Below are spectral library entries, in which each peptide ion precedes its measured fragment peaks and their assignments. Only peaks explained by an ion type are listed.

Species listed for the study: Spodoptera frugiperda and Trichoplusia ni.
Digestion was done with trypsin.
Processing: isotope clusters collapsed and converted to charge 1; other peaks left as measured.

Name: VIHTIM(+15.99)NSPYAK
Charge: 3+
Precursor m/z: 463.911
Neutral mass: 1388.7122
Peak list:
129.103[227] y1-H2O
130.086[110] y1-NH3
147.113[264] y1
185.165[235] a2
200.139[266] y2-H2O
213.160[35] b2
218.150[268] y2
332.160[120] internal PYA
350.216[176] b3
352.197[61] internal IHT
381.216[236] y3
433.252[78] b4-H2O
451.269[161] b4
478.266[999] y4
546.340[146] b5-H2O
564.351[136] b5
565.291[76] y5
647.389[216] b6-CH4SO
662.320[83] y6-NH3
679.339[154] y6
711.384[225] b6
825.425[82] b7
1113.568[60] y10-CH4SO
1160.545[55] y10-NH3
//
P(correct): 99%

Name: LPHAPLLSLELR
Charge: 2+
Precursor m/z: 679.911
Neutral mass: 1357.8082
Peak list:
173.128[13] internal LS-CO
175.119[26] y1
181.108[78] internal HA-CO
183.149[63] a2
201.124[14] internal LS
207.125[18] internal PH-CO
209.103[236] internal HA
211.145[22] b2
235.119[159] internal PH
288.203[60] y2
306.156[66] internal PHA
330.191[78] b3-H2O
348.203[71] b3
419.241[105] b4
470.800[16] y8++
617.365[22] y5
623.372[58] y11++
730.447[22] y6
940.586[999] y8
1011.617[324] y9
1148.678[157] y10
//
P(correct): 99%

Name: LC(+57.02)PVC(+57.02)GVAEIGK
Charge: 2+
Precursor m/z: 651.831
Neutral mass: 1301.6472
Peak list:
129.102[14] y1-H2O
133.042[19] imm(C(cam))
147.112[18] y1
169.134[109] internal PV-CO
197.129[63] internal PV
204.134[60] y2
246.127[110] a2
274.122[188] b2
317.128[34] internal VC(+57.02)G
317.217[38] y3
357.159[70] internal C(+57.02)PV
414.182[22] internal PVC(+57.02)G
446.261[18] y4
513.252[47] internal PVC(+57.02)GV
517.299[69] y5
584.282[36] internal PVC(+57.02)GVA
616.369[15] y6
673.388[102] y7
816.400[17] y8-NH3
833.420[305] y8
932.486[86] y9
1029.540[999] y10
1189.575[65] y11
//
P(correct): 99%

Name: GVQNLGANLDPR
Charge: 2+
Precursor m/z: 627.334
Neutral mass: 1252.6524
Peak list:
129.103[88] a2
157.098[52] b2
175.119[38] y1
228.134[32] internal VQ
243.109[85] internal QN
255.146[28] y2-NH3
272.172[999] y2
285.157[70] b3
356.191[29] internal QNL
382.172[12] b4-NH3
399.198[12] b4
484.291[11] a5
495.259[27] b5-NH3
512.283[43] b5
614.328[48] y5
685.364[41] y6
725.358[11] y7-NH3
742.386[440] y7
855.469[107] y8
969.509[200] y9
1080.540[29] y10-NH3
1097.565[13] y10
//
P(correct): 99%